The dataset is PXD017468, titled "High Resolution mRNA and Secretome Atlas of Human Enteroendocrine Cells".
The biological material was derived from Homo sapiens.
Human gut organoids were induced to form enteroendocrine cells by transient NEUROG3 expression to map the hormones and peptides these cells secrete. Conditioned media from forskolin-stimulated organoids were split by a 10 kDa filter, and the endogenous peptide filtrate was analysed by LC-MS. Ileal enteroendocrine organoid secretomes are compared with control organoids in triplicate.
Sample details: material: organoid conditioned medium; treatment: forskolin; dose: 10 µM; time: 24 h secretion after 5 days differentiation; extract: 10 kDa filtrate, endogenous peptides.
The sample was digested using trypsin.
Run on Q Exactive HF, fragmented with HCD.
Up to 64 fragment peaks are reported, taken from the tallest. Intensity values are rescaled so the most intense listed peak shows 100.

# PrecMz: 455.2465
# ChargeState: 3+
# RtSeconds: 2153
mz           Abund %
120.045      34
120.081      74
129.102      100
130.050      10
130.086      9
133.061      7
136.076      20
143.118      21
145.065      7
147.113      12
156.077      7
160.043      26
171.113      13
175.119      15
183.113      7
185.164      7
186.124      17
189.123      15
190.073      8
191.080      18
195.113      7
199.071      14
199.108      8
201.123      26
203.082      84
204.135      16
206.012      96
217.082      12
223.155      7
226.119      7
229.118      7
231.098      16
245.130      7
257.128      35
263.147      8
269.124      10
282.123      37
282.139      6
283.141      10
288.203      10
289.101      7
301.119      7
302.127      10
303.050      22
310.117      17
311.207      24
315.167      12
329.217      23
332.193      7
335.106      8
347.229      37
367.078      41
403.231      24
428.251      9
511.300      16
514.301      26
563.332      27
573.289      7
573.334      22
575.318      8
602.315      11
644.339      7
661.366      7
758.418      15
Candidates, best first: {"KGLEFSEGLAQGK": "99%"}
Theoretical neutral mass: 1362.7143 Da
Matched intensity: 25%
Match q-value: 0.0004
From protein: Noggin (NOG, Q13253)
Ion assignments:
  120.081 immonium F
  129.102 y1-H2O
  130.086 y1-NH3
  147.113 y1
  186.124 b2
  204.135 y2
  315.167 y3-NH3
  332.193 y3
  403.231 y4
  428.251 b4
  573.334 y6
  575.318 b5
  644.339 b6-H2O